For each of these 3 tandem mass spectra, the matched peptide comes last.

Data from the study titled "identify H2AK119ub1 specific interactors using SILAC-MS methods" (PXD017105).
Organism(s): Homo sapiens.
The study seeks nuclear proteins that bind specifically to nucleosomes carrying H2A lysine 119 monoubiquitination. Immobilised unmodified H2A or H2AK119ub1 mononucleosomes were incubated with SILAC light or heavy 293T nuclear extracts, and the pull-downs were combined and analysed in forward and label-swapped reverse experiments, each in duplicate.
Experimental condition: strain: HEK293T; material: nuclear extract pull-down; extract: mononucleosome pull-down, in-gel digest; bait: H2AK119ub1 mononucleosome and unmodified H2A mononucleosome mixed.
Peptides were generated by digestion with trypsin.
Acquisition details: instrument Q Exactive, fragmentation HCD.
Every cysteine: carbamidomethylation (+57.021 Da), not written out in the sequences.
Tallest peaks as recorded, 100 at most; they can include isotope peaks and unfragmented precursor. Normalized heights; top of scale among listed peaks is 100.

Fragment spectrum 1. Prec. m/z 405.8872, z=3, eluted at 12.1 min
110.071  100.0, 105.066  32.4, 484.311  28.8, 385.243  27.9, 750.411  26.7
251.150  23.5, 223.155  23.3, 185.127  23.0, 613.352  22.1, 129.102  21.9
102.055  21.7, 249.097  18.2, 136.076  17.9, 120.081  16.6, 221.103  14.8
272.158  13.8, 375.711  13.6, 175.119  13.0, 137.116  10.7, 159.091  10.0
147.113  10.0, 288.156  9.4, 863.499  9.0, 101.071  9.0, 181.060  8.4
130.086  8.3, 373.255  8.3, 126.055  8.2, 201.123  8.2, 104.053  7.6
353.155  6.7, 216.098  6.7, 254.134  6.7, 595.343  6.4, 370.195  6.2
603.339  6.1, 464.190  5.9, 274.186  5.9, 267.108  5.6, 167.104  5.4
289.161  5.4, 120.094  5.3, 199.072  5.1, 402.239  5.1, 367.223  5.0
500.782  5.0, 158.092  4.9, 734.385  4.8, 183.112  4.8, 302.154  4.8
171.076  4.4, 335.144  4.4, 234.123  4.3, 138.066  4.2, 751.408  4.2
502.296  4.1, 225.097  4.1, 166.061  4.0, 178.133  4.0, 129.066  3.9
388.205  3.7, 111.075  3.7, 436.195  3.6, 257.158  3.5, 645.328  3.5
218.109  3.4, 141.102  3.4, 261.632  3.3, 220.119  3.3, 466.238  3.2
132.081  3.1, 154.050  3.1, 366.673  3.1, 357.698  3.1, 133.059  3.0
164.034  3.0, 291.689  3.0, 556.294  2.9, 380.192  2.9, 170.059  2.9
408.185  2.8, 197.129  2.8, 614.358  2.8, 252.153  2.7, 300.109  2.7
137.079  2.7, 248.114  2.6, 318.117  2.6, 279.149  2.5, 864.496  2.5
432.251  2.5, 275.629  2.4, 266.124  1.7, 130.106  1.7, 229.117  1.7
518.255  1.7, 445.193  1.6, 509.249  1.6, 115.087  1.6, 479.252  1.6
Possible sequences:
#1 SQHLHEVLSR(+10.01) (confidence 0.99)
Molecular formula: C45[13C]6H84N14[15N]4O16 | Cleavages seen: 8 of 9 | Source protein: DNA-directed RNA polymerase I subunit RPA1 (POLR1A, O95602) | Measured neutral mass: 1214.640 Da | Order not fixed by the main ion series: S1-Q2
Matched peaks: 110.071 is immonium H, 484.311 is y4, 385.243 is y3, 750.411 is y6, 185.127 is y1, 613.352 is y5, 102.055 is immonium E, 272.158 is y2, 375.711 is y6(2+), 863.499 is y7, 101.071 is immonium Q, 353.155 is b3, 216.098 is b2, 595.343 is y5-H2O, 199.072 is b2-NH3, 500.782 is y8(2+), 302.154 is b5(2+), 335.144 is b3-H2O, 751.408 is y6 13C, 388.205 is int. HLH, 111.075 is immonium H 13C, 466.238 is b4, 366.673 is b6(2+), 556.294 is y9-NH3(2+), 380.192 is int. LHE, 614.358 is y5 13C, 864.496 is y7 13C, 432.251 is y7(2+)

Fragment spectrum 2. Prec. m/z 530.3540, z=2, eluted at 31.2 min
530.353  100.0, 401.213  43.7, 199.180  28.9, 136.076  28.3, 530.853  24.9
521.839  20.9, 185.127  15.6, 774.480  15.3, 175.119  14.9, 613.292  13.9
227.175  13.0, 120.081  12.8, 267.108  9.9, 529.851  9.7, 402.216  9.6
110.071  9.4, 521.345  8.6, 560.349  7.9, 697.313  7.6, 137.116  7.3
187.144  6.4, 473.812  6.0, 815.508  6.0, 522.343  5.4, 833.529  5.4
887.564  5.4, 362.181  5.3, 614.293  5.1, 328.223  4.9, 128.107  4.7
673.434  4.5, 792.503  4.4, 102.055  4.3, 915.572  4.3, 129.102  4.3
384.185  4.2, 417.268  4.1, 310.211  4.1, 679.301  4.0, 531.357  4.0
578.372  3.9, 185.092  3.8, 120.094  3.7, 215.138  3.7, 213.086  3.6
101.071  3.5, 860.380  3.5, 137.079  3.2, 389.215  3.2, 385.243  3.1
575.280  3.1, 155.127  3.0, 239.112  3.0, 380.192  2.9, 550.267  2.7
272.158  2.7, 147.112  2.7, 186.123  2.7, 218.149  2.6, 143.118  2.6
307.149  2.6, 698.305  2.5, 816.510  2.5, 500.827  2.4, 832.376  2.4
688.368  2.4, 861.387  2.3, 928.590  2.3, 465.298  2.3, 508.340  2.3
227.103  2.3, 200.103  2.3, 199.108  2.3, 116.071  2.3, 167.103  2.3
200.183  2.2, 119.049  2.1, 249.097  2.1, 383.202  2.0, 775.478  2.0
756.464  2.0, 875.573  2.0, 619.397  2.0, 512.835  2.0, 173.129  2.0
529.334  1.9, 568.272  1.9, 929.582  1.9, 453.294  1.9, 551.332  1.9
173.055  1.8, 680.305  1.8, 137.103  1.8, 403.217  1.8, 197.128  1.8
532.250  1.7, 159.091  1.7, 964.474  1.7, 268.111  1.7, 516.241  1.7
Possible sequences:
#1 LLK(+8.01)QILASR(+10.01) (confidence 0.90)
Molecular formula: C35[13C]12H88N8[15N]6O12 | Cleavages seen: 4 of 8 | Source protein: Nuclear factor related to kappa-B-binding protein (NFRKB, Q6P4R8) | Measured neutral mass: 1058.693 Da | Order not fixed by the main ion series: K3-A7
Matched peaks: 530.353 is prec(2+), 199.180 is a2, 530.853 is prec(2+) 13C, 521.839 is prec-NH3(2+), 185.127 is y1, 227.175 is b2, 521.345 is prec-H2O(2+), 473.812 is y8(2+), 815.508 is y7-H2O, 522.343 is prec-NH3(2+) 13C, 833.529 is y7, 417.268 is y7(2+), 531.357 is prec(2+) 13C2, 101.071 is immonium Q, 385.243 is int. ILAS, 272.158 is y2, 816.510 is y7-H2O 13C, 928.590 is y8-H2O, 465.298 is y8-NH3(2+), 200.183 is a2 13C, 875.573 is b8, 929.582 is y8-NH3

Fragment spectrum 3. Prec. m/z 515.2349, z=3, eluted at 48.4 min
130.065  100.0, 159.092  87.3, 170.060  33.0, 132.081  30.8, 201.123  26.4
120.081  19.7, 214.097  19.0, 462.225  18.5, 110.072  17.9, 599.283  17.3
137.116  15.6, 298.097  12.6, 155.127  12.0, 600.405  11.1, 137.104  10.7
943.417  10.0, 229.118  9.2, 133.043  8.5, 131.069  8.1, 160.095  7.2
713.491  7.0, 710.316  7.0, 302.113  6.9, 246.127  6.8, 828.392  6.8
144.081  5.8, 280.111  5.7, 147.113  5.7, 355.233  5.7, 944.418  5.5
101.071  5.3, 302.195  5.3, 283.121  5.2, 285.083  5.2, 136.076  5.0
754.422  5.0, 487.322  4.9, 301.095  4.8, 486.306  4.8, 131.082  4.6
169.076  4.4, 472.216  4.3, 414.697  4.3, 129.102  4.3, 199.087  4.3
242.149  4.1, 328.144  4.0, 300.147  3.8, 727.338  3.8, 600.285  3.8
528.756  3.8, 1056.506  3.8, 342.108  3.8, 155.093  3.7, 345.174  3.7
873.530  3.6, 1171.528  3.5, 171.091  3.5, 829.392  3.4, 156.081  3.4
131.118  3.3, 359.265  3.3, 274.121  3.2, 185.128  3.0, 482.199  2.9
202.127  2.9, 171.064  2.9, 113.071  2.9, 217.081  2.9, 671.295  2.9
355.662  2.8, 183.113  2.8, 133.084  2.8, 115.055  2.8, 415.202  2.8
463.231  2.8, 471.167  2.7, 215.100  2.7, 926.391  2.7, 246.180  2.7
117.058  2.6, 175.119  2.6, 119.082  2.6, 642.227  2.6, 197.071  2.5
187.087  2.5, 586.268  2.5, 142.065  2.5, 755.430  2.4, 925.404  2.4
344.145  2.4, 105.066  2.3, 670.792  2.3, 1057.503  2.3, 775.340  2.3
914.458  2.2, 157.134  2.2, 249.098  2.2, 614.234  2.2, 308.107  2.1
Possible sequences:
#1 WWDLDTQHCFK(+8.01) (confidence 0.99)
Molecular formula: C65[13C]6H94N16[15N]2O19S | Cleavages seen: 9 of 10 | Source protein: WD repeat-containing protein 3 (WDR3, Q9UNX4) | Measured neutral mass: 1542.683 Da | Order not fixed by the main ion series: none
Matched peaks: 159.092 is immonium W, 120.081 is immonium F, 462.225 is y3, 110.072 is immonium H, 599.283 is y4, 137.116 is y1-H2O, 155.127 is y1, 943.417 is y7, 133.043 is immonium C(cam), 160.095 is immonium W 13C, 710.316 is y5-NH3, 828.392 is y6, 944.418 is y7 13C, 101.071 is immonium Q, 302.195 is y2, 472.216 is y7(2+), 414.697 is y6(2+), 300.147 is y4(2+), 727.338 is y5, 600.285 is y4 13C, 528.756 is y8(2+), 1056.506 is y8, 345.174 is a2, 1171.528 is y9, 829.392 is y6 13C, 482.199 is int. DTQH, 671.295 is y10-NH3(2+) 13C, 355.662 is y5-NH3(2+), 415.202 is y6(2+) 13C, 463.231 is y3 13C, 926.391 is y7-NH3, 586.268 is y9(2+), 925.404 is y7-H2O, 344.145 is int. DLD, 670.792 is y10-NH3(2+), 1057.503 is y8 13C